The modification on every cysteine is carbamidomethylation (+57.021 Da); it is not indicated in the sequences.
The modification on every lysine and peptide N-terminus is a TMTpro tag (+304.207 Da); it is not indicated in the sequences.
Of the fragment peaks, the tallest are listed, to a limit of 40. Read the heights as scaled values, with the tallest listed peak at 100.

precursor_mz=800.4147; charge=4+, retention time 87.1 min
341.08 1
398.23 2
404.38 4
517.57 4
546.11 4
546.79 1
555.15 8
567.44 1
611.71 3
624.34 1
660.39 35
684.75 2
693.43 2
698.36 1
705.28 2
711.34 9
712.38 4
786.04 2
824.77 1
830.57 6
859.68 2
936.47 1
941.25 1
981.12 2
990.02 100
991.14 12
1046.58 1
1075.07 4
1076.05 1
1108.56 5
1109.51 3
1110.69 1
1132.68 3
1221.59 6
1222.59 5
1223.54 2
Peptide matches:
#1 VYGSPQDGIPYLTHPLCHQDVVSVGR	90%
PTMs: only the fixed ones
Elemental formula: C136[13C]7H221N37[15N]2O42S
Precursor error: +1.4 ppm
Explained intensity: 32%
Source protein: Probable thioesterase PNKD (Pnkd, Q69ZP3)
Peak labels:
341.08 1 unassigned
398.23 2 unassigned
404.38 4 b1
517.57 4 y5
546.11 4 unassigned
546.79 1 unassigned
555.15 8 b8(2+)
567.44 1 unassigned
611.71 3 unassigned
624.34 1 unassigned
660.39 35 y17(3+)
684.75 2 unassigned
693.43 2 unassigned
698.36 1 unassigned
705.28 2 unassigned
711.34 9 b4
712.38 4 b4 M+1
786.04 2 unassigned
824.77 1 unassigned
830.57 6 unassigned
859.68 2 unassigned
936.47 1 unassigned
941.25 1 unassigned
981.12 2 unassigned
990.02 100 unassigned
991.14 12 unassigned
1046.58 1 unassigned
1075.07 4 unassigned
1076.05 1 unassigned
1108.56 5 b8
1109.51 3 b8 M+1
1110.69 1 unassigned
1132.68 3 unassigned
1221.59 6 b9
1222.59 5 unassigned
1223.54 2 unassigned

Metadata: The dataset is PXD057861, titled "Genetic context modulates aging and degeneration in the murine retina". Taxonomy: Mus musculus. Protease for the digest: trypsin. For these measurements the instrument was Orbitrap Eclipse and fragmentation was done by CID. Fragment m/z values are accurate only to about 0.5.